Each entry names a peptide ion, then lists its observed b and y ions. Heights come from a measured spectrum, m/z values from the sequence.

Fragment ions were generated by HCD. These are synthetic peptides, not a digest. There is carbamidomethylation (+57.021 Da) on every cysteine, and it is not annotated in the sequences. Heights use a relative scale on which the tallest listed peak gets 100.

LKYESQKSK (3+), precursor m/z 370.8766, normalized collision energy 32
147.113 34 y1
234.145 62 y2
242.186 11 b2
289.169 10 y5^2
362.240 43 y3
405.250 6 b3
435.222 33 y7^2
490.298 8 y4
499.269 33 y8^2
577.330 100 y5
706.373 63 y6
869.436 53 y7

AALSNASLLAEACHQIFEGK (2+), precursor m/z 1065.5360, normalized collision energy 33
143.081 6 b2
147.113 3 y1
204.134 36 y2
256.166 28 b3
333.177 23 y3
343.198 12 b4
457.241 15 b5
480.245 63 y4
528.278 28 b6
593.329 21 y5
615.310 13 b7
705.346 4 b14^2
721.388 23 y6
728.394 15 b8
801.901 4 y14^2
841.478 11 b9
858.447 35 y7
894.441 11 y16^2
899.451 4 b17^2
937.957 11 y17^2
994.499 4 y18^2
1018.477 30 y8
1089.515 45 y9
1218.557 42 y10
1289.594 100 y11
1402.678 63 y12
1409.684 4 b14
1515.762 18 y13
1537.743 6 b15
1602.794 35 y14
1673.832 10 y15

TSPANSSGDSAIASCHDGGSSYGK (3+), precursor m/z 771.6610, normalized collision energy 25
147.113 4 y1
189.087 50 b2
204.134 10 y2
286.140 3 b3
357.177 15 b4
367.198 4 y3
454.199 9 y9^2
471.220 7 b5
534.214 3 y10^2
558.252 7 b6
577.730 13 y11^2
598.283 2 y6
613.249 13 y12^2
655.305 12 y7
669.791 9 y13^2
705.309 6 y14^2
748.825 24 y15^2
770.332 10 y8
806.339 7 y16^2
834.850 50 y17^2
878.366 73 y18^2
907.390 9 y9
921.882 73 y19^2
978.903 100 y20^2
1014.422 46 y21^2
1055.424 3 b22^2
1062.948 100 y22^2
1067.421 4 y10
1154.453 11 y11
1225.490 14 y12
1338.574 3 y13

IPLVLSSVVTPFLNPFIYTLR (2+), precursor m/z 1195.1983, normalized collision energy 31
175.119 6 y1
211.144 41 b2
324.228 29 b3
423.297 61 b4
536.381 15 b5
552.314 6 y4
710.445 4 b7
909.519 18 y7
1023.562 13 y8
1380.767 100 y11
1481.815 57 y12
1580.884 64 y13
1679.952 16 y14
1766.984 15 y15
1854.016 23 y16
1967.100 13 y17

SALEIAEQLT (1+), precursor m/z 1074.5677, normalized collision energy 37
120.066 7 y1
159.076 28 b2
233.150 4 y2
272.160 97 b3
401.203 100 b4
514.287 18 b5
585.324 9 b6
714.367 3 b7

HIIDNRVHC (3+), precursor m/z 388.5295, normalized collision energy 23
179.048 53 y1
240.134 1 b4^2
251.150 49 b2
286.142 1 y4^2
316.107 8 y2
343.164 100 y5^2
364.234 3 b3
375.206 12 b6^2
400.677 2 y6^2
415.176 2 y3
424.741 9 b7^2
457.219 35 y7^2
479.261 44 b4
493.270 25 b8^2
513.761 17 y8^2
571.277 1 y4
593.304 1 b5
685.320 1 y5
749.405 1 b6
800.347 6 y6
848.474 7 b7
913.431 2 y7

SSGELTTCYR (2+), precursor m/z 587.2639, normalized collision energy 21
175.071 17 b2
175.119 5 y1
232.093 4 b3
338.182 8 y2
361.135 37 b4
407.200 5 y6^2
474.219 31 b5
498.213 14 y3
500.232 17 y8^2
543.748 8 y9^2
575.267 13 b6
599.261 48 y4
676.315 3 b7
700.308 100 y5
813.392 65 y6
836.345 3 b8
942.435 10 y7
999.456 31 y8
1086.488 1 y9